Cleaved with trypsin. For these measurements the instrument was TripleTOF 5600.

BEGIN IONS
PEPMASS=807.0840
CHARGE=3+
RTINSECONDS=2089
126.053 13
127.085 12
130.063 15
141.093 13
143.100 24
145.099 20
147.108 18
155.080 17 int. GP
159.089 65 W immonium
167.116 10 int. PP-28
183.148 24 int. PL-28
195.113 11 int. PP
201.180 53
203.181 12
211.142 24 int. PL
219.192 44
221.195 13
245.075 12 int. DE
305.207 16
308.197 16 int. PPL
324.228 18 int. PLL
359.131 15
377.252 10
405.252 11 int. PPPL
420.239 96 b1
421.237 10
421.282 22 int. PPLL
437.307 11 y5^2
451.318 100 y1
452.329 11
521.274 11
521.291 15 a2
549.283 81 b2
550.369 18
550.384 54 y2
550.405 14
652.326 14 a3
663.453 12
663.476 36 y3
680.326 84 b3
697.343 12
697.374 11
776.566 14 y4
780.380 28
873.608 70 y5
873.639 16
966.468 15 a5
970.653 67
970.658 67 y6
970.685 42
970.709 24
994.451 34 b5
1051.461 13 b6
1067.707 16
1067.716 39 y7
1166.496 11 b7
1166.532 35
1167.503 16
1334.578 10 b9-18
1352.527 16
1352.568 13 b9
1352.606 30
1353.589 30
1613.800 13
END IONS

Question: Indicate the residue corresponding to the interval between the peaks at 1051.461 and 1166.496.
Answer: That is a gap of 115.035, so it matches aspartate (D) (residue mass 115.027).

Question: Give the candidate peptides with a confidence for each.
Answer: [+304.2054]-DEMQWGDEGPPPLLVK[+304.2054]
Match confidence: 99%

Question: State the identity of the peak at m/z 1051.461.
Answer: Assignment for m/z 1051.461: b6, i.e. the first 6 residues (DEMQWG), charge 1+.

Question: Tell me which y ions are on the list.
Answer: y1, y2, y3, y4, y5, y6 and y7.

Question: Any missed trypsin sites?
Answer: Missed sites: 0.